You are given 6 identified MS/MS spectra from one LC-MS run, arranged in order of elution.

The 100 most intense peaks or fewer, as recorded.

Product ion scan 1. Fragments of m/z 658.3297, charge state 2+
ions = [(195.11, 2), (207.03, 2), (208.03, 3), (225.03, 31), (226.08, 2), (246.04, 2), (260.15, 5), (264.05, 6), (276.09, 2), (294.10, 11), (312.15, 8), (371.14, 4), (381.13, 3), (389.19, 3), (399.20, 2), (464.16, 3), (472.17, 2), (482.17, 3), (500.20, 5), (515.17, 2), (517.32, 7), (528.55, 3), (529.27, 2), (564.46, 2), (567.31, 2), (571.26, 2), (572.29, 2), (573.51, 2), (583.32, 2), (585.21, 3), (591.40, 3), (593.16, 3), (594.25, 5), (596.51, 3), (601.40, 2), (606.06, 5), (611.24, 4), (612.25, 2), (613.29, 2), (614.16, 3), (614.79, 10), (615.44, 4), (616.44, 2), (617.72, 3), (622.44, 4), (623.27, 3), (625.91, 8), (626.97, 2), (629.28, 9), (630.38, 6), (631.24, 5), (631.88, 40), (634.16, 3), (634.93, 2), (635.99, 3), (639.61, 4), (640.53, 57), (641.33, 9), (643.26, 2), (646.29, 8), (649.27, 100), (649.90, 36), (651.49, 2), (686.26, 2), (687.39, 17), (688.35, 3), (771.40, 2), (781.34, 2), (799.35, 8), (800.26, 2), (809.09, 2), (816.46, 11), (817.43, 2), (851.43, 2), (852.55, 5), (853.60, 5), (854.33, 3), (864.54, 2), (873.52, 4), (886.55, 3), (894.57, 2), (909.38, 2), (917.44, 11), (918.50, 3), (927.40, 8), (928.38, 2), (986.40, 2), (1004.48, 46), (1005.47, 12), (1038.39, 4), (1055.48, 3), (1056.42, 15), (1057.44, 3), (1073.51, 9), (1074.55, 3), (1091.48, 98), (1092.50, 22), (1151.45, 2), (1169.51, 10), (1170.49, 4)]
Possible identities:
  SHSSTEGLQELK - very strong
Chemical formula: C54H90N16O22
Order not shown by the fragments: none
Ions assigned: 649.27 prec-H2O++ | 1091.48 y(10) | 1004.48 y(9) | 225.03 b(2) | 1092.50 y(10) 13C | 687.39 y(6) | 1056.42 b(10) | 1005.47 y(9) 13C | 917.44 y(8) | 294.10 b(3)-H2O | 816.46 y(7) | 614.79 y(11)++ | 1169.51 b(11) | 1073.51 y(10)-H2O | 629.28 b(6) | 312.15 b(3) | 799.35 b(8) | 927.40 b(9) | 517.32 y(4) | 630.38 y(5) | 260.15 y(2) | 500.20 b(5) | 611.24 b(6)-H2O | 1038.39 b(10)-H2O | 1170.49 b(11) 13C | 482.17 b(5)-H2O | 688.35 y(6) 13C | 1057.44 b(10) 13C | 918.50 y(8) 13C | 389.19 y(3) | 381.13 b(4)-H2O | 207.03 b(2)-H2O | 909.38 b(9)-H2O | 817.43 y(7) 13C | 686.26 b(7) | 800.26 b(8) 13C | 612.25 b(6)-H2O 13C | 928.38 b(9) 13C

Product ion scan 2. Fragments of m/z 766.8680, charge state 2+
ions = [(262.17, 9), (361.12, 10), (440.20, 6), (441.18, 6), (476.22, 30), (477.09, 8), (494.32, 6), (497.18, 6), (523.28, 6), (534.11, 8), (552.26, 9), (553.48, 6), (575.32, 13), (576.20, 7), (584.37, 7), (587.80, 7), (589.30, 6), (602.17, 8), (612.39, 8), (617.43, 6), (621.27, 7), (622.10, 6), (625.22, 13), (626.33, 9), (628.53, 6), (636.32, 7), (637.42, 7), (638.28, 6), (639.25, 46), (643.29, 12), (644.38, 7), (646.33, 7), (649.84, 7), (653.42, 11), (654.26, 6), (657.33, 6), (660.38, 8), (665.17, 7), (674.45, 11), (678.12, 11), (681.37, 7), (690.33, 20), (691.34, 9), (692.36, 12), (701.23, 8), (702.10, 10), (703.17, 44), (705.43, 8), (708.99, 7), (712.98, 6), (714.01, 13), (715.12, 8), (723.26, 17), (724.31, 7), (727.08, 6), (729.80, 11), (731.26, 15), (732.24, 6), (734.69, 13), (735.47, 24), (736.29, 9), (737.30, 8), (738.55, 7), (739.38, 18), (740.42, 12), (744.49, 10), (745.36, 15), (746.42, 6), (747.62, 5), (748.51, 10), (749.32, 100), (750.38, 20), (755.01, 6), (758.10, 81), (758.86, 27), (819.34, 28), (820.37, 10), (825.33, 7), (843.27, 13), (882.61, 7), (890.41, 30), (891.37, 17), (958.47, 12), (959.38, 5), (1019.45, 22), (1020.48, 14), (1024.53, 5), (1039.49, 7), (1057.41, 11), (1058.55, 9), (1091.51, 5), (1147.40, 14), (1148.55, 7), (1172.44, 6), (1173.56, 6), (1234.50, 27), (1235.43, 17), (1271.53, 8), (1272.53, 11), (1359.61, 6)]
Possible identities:
  GAGLSQEAEDVDVSR - strong
Chemical formula: C61H101N19O27
Order not shown by the fragments: G1-A2, S14-R15
Ions assigned: 758.10 prec-H2O++ | 703.17 y(13)++ | 890.41 y(8) | 476.22 y(4) | 819.34 y(7) | 1234.50 y(11) | 1019.45 y(9) | 690.33 y(6) | 1235.43 y(11) 13C | 891.37 y(8) 13C | 1020.48 y(9) 13C | 1147.40 y(10) | 575.32 y(5) | 625.22 b(7)-H2O | 843.27 b(9) | 643.29 b(7) | 958.47 b(10) | 674.45 y(12)++ | 1057.41 b(11) | 361.12 y(3) | 820.37 y(7) 13C | 691.34 y(6) 13C | 1058.55 b(11) 13C | 262.17 y(2) | 477.09 y(4) 13C | 1271.53 b(13) | 1039.49 b(11)-H2O | 576.20 y(5) 13C | 1148.55 y(10) 13C | 825.33 b(9)-H2O | 1172.44 b(12) | 497.18 b(6)-NH3 | 1173.56 b(12) 13C | 959.38 b(10) 13C

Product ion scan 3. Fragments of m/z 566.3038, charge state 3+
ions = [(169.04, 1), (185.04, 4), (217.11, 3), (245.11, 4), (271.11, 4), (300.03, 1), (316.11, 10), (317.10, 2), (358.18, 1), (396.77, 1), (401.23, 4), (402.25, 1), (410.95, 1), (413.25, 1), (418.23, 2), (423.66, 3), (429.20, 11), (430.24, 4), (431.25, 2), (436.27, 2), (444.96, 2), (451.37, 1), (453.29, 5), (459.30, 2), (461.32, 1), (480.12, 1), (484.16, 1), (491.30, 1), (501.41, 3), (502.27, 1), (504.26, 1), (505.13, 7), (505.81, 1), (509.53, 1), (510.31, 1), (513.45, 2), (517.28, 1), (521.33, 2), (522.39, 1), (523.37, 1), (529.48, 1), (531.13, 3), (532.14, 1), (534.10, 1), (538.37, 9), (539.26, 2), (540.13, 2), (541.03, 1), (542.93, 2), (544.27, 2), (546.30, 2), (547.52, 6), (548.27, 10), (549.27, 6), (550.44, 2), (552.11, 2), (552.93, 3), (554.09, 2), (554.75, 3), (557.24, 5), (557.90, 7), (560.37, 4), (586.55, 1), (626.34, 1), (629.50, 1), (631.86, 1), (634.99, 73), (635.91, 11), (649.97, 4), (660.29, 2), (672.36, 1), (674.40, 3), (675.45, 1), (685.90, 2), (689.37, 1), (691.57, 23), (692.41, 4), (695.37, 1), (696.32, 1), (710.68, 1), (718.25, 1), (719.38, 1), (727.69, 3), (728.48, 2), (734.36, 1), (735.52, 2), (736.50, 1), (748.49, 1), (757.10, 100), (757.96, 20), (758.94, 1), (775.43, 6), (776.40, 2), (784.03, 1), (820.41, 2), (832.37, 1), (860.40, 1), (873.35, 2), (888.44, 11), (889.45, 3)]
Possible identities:
  ALMLPAVLQAPGNHQH - very strong
Chemical formula: C75H121N23O20S
Order not shown by the fragments: A1-L2, P5-V7, Q9-H16
Ions assigned: 757.10 y(14)++ | 634.99 y(12)++ | 691.57 y(13)++ | 888.44 y(8) | 429.20 b(4) | 316.11 b(3) | 185.04 b(2) | 430.24 b(4) 13C | 889.45 y(8) 13C | 501.41 y(9)++

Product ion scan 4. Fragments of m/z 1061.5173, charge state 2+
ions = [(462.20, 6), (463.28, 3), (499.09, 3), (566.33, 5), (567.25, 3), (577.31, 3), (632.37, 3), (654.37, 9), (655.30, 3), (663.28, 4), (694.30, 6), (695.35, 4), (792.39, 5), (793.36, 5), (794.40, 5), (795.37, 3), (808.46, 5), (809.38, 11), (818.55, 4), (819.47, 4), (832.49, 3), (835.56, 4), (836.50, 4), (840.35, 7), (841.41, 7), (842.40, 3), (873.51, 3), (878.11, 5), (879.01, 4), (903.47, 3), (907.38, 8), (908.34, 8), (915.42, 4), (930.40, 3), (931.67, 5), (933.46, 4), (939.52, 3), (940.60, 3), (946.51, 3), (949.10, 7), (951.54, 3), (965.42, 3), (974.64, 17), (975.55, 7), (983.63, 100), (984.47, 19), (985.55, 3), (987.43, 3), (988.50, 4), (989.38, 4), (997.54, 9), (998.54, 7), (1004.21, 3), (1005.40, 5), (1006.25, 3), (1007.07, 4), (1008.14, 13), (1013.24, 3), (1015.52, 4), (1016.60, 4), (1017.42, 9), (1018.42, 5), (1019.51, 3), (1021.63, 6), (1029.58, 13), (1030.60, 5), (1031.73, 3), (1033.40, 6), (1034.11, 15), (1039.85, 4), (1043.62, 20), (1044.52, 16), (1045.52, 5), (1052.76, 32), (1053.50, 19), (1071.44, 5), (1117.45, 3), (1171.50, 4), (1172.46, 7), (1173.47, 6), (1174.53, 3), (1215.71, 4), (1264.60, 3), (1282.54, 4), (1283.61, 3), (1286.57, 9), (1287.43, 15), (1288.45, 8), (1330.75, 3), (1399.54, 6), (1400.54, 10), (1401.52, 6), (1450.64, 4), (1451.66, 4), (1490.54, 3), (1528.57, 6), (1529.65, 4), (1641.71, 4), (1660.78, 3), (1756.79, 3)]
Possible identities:
  GVPLNLQ[+0.9840]IDTYDC[+57.0215]GLGTER - strong
Chemical formula: C90H144N24O33S
Order not shown by the fragments: G1-V2, P3-N5, T10-Y11, G14-L15, G16-R19
Ions assigned: 983.63 y(17)++ | 1052.76 prec-H2O++ | 974.64 y(17)-H2O++ | 1286.57 y(11) | 907.38 y(8) | 1399.54 y(12) | 462.20 y(4) | 1528.57 y(13) | 566.33 a(6) | 808.46 a(8) | 792.39 y(7) | 933.46 b(9)-H2O | 819.47 b(8)-NH3 | 1171.50 y(10) | 818.55 b(8)-H2O | 1215.71 b(11) | 1641.71 y(14) | 632.37 y(6) | 1330.75 b(12) | 1660.78 b(15) | 951.54 b(9)

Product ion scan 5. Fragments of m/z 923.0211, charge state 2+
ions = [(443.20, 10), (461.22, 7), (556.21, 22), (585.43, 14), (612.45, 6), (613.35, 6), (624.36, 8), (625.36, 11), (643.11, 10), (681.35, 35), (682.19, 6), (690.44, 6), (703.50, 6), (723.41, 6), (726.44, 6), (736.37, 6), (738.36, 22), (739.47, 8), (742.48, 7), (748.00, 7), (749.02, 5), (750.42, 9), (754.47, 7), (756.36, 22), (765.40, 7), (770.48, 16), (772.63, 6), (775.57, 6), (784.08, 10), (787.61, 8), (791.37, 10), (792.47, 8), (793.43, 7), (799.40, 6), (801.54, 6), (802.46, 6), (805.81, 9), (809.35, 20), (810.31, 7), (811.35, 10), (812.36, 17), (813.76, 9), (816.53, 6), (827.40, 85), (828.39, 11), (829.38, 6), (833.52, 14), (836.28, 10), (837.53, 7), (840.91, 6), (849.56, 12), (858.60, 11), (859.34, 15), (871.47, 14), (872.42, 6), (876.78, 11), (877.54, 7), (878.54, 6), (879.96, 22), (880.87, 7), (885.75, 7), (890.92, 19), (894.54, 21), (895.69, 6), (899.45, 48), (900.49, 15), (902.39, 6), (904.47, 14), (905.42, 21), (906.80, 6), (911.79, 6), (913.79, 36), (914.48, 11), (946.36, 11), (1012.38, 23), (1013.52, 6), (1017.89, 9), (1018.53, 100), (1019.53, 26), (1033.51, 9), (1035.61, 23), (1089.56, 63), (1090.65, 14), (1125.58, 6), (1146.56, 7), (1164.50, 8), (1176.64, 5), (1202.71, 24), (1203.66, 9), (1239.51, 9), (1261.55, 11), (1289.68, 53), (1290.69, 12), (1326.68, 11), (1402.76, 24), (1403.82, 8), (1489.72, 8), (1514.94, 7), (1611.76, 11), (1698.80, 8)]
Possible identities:
  SFAHLSLAPSFGSLVALK - very strong
Chemical formula: C87H137N21O23
Order not shown by the fragments: S1-A3, S10-L17
Ions assigned: 1018.53 y(10) | 827.40 b(8) | 1089.56 y(11) | 1289.68 y(13) | 913.79 prec-H2O++ | 1019.53 y(10) 13C | 1202.71 y(12) | 1402.76 y(14) | 556.21 b(5) | 756.36 b(7) | 738.36 b(7)-H2O | 809.35 b(8)-H2O | 770.48 y(15)++ | 904.47 y(9)-NH3 | 1090.65 y(11) 13C | 1290.69 y(13) 13C | 828.39 b(8) 13C | 625.36 b(6)-H2O | 643.11 b(6) | 443.20 b(4) | 1203.66 y(12) 13C | 739.47 b(7)-H2O 13C | 1698.80 b(17) | 1403.82 y(14) 13C | 461.22 y(9)++ | 613.35 y(6)-NH3 | 816.53 y(8)-H2O | 799.40 a(8)

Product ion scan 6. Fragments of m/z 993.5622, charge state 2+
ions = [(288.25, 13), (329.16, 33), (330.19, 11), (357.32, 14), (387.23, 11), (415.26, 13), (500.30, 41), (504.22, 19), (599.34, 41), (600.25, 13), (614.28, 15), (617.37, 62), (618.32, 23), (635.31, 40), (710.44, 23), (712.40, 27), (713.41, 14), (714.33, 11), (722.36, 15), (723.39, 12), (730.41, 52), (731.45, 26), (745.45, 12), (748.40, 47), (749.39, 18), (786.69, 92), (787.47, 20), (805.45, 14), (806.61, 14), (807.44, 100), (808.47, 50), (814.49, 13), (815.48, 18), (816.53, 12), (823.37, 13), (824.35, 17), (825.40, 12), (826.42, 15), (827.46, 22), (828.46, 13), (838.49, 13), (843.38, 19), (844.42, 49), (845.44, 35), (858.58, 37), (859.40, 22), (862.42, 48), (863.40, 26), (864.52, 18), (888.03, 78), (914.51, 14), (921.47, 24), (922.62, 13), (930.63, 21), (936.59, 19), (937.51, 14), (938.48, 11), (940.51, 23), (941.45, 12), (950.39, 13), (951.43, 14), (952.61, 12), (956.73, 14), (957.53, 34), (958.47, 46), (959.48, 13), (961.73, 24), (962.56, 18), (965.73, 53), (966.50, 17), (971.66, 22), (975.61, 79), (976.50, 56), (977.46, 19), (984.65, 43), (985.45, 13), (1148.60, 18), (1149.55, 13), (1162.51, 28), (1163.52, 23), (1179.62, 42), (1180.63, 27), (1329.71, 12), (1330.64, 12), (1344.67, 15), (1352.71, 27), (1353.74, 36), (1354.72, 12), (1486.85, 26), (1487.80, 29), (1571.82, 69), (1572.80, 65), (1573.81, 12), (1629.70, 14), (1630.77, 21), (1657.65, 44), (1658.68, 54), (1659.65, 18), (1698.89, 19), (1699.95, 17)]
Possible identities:
  GFLPPLNVNLNPPIPDIR - strong
Chemical formula: C93H148N24O24
Order not shown by the fragments: G1-P4, P5-V8, N9-L10, P13-I14, P15-D16, I17-R18
Ions assigned: 807.44 y(7) | 786.69 y(14)++ | 1571.82 y(14) | 1572.80 y(14) 13C | 808.47 y(7) 13C | 984.65 prec-H2O++ | 1179.62 b(11) | 500.30 y(4) | 1487.80 b(14) 13C | 1162.51 b(11)-NH3 | 1180.63 b(11) 13C | 1486.85 b(14) | 921.47 y(8) | 710.44 y(6) | 1163.52 b(11)-NH3 13C | 1698.89 b(16) | 1148.60 y(10) | 1699.95 b(16) 13C | 722.36 b(7)-NH3 | 1344.67 y(12)-NH3 | 922.62 y(8) 13C | 838.49 b(8) | 1149.55 y(10) 13C | 415.26 b(4) | 288.25 y(2) | 387.23 a(4)

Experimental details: Synthetic tryptic peptides representing human proteins were made in pools of about 1,000 peptides and measured by LC-MS/MS. Runs differ by peptide pool and by fragmentation method (HCD, CID, ETD, EThCD), to build a spectral library for deep-learning spectrum prediction. The sample: run type: standard; material: synthetic tryptic peptide pool. Instrument: Orbitrap Fusion ETD; fragmentation: CID. Fragment m/z values are accurate only to about 0.5. These are synthetic peptides, not a digest.